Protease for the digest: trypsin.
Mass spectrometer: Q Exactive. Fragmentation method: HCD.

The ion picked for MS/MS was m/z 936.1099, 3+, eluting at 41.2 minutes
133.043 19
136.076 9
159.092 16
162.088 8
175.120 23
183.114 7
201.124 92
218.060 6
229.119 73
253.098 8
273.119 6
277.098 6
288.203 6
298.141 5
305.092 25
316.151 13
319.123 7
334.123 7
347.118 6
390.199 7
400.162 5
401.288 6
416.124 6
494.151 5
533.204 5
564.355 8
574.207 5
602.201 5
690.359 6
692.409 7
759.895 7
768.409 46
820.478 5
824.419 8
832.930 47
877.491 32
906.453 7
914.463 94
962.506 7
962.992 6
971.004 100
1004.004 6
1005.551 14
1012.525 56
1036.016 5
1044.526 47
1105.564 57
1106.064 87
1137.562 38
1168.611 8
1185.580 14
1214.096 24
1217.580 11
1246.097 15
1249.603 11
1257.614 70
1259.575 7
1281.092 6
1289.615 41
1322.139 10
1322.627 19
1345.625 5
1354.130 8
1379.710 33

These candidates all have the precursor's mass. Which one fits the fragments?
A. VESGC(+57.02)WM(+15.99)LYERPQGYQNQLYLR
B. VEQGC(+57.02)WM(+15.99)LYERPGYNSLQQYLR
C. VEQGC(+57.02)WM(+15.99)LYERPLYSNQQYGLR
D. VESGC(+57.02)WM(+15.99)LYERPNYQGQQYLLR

D
Matching b and y ions: 19 for A, 6 for B, 5 for C and 23 for D.

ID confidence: 0.99
Labelled peaks: y_1 +R at 175.120, y_2 +L at 288.203, y_3 +L at 401.288, y_4 +Y at 564.355, y_5 +Q at 692.409, y_7 +GQ at 877.491, y_8 +Q at 1005.551, y_9 +Y at 1168.611, y_11 +PN at 1379.710, y_11++ at 690.359, y_12++ +R at 768.409, y_13++ +E at 832.930, y_14++ +Y at 914.463, y_15++ +L at 971.004, y_16++ +M(+15.99) at 1044.526, y_17++ +W at 1137.562, y_18++ +C(+57.02) at 1217.580, y_19++ +G at 1246.097, y_20++ +S at 1289.615, y_21++ +E at 1354.130, b_2 +VE at 229.119, b_3 +S at 316.151, b_5 +GC(+57.02) at 533.204, y_12-NH3++ at 759.895, y_13-NH3++ at 824.419, y_16-CH4SO++ at 1012.525, y_16-NH3++ at 1036.016, y_17-CH4SO++ at 1105.564, y_18-CH4SO++ at 1185.580, y_19-CH4SO++ at 1214.096, y_20-CH4SO++ at 1257.614, y_20-NH3++ at 1281.092, y_21-NH3++ at 1345.625, b_3-H2O at 298.141, a_2 at 201.124, int. GC(+57.02) at 218.060, int. SGC(+57.02) at 305.092, int. C(+57.02)W-CO at 319.123, int. WM(+15.99) at 334.123, int. C(+57.02)W at 347.118, int. C(+57.02)WM(+15.99) at 494.151, immonium C(cam) at 133.043, immonium Y at 136.076, immonium W at 159.092, y_17-CH4SO++ 13C at 1106.064